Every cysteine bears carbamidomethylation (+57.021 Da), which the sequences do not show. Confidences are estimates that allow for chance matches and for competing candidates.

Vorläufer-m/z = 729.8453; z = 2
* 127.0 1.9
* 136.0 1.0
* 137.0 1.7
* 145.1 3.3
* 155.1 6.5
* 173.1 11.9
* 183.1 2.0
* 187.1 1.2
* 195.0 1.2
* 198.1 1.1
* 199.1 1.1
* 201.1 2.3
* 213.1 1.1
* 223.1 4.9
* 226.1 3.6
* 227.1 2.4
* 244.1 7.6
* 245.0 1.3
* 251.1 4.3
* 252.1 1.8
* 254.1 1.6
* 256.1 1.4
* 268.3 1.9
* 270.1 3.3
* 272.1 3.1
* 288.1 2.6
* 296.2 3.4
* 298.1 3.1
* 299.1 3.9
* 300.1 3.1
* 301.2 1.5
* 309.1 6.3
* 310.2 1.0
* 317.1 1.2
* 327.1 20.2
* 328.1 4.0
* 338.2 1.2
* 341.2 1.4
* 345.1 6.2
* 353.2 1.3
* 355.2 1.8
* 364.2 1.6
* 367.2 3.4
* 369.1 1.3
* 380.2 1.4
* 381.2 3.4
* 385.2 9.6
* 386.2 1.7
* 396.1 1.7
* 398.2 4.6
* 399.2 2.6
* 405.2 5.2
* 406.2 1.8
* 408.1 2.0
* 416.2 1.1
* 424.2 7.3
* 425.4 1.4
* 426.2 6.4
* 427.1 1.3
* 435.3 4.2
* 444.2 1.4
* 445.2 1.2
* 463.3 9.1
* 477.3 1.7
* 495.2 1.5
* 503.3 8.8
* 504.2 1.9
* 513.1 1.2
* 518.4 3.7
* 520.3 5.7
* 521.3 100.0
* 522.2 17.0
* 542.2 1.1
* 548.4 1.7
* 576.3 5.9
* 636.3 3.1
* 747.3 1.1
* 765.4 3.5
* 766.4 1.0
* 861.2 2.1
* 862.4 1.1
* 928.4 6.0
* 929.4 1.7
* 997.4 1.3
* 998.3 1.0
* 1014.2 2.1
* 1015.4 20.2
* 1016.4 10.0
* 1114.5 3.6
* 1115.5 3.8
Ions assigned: [(424.2, "y4"), (521.3, "y5 +P"), (636.3, "y6 +D"), (765.4, "y7 +E"), (928.4, "y8 +Y"), (1015.4, "y9 +S"), (173.1, "b2 +GD"), (244.1, "b3 +A"), (345.1, "b4 +T"), (309.1, "y3-H2O"), (426.2, "b5-H2O"), (145.1, "a2"), (327.1, "y3 or b4-H2O"), (503.3, "y5-H2O or a6"), (425.4, "y4 isotope"), (427.1, "b5-H2O isotope"), (522.2, "y5 isotope"), (766.4, "y7 isotope"), (929.4, "y8 isotope"), (1016.4, "y9 isotope")]
Suggested sequence: GDATVSYEDPPTAK[Label:13C(6)15N(2)]
Estimated confidence: near certain, 99%
Calculated monoisotopic mass: 1457.6766 Da | Mass error: -0.3 ppm | Protein's organism: Homo sapiens

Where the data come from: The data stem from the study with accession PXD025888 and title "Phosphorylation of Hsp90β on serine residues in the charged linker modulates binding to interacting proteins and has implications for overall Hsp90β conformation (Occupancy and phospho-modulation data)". Species: Homo sapiens. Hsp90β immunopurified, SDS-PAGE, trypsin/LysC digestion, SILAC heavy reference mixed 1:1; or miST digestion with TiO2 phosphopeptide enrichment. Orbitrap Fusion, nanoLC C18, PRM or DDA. Instrument of acquisition: Orbitrap Fusion. Fragment masses are of low resolution, good to about 0.5 m/z.